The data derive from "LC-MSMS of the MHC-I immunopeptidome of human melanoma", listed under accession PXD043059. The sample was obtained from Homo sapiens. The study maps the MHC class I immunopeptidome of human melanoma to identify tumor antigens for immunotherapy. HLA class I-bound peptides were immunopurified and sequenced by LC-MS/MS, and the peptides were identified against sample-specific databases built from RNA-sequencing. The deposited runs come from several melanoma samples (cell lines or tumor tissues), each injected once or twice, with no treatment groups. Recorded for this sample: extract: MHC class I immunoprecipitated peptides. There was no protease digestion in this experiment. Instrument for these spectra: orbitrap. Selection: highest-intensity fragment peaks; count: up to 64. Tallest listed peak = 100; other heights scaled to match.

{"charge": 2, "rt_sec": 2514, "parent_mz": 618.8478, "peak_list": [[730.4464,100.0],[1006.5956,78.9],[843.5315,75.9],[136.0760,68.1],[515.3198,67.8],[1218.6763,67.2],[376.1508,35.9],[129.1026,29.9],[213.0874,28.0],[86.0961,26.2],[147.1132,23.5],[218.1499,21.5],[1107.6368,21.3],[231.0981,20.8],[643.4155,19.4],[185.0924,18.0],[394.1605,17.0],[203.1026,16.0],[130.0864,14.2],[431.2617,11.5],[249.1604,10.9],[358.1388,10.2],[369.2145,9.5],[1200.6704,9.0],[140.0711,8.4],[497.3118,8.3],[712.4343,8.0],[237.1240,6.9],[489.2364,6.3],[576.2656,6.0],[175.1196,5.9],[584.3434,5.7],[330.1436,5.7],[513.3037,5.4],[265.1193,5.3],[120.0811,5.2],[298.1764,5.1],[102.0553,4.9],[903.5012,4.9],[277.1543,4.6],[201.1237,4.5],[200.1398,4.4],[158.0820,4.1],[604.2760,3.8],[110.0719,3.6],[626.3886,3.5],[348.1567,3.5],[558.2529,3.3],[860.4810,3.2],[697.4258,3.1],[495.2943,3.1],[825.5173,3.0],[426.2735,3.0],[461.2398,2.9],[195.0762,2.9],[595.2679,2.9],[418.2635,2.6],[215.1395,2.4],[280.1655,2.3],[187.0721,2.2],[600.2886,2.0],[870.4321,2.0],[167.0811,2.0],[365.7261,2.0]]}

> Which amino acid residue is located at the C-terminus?
K = lysine.

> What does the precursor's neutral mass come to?
Neutral mass: 1235.681 Da; formula: (m/z − 1.00728) × 2.

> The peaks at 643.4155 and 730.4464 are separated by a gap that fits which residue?
The peaks are 87.0309 apart, matching serine (S) with residue mass 87.0320.

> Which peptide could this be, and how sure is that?
ETYLSKPSIAK (99%)

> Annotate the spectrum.
730.4464 [y7], 1006.5956 [y9], 843.5315 [y8], 136.0760 [imm Y], 515.3198 [y5], 376.1508 [b3-H2O], 129.1026 [y1-H2O], 213.0874 [b2-H2O], 86.0961 [imm L/I], 147.1132 [y1], 218.1499 [y2], 1107.6368 [y10], 231.0981 [b2], 643.4155 [y6], 185.0924 [int. PS], 394.1605 [b3], 203.1026 [a2], 130.0864 [y1-NH3], 249.1604 [y5-H2O++], 369.2145 [int. PSIA], 497.3118 [y5-H2O], 712.4343 [y7-H2O], 237.1240 [int. TY-CO], 489.2364 [b4-H2O], 576.2656 [b5-H2O], 265.1193 [int. TY], 298.1764 [int. PSI], 102.0553 [a1], 277.1543 [int. YL], 201.1237 [y2-NH3], 200.1398 [y2-H2O], 626.3886 [y6-NH3], 825.5173 [y8-H2O], 426.2735 [int. LSKP], 418.2635 [y4], 280.1655 [int. PSI-H2O], 167.0811 [int. PS-H2O], 365.7261 [y7++]

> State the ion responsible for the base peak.
The annotation at m/z 730.4464 is y7, which stands for the last 7 residues (SKPSIAK), charge 1+.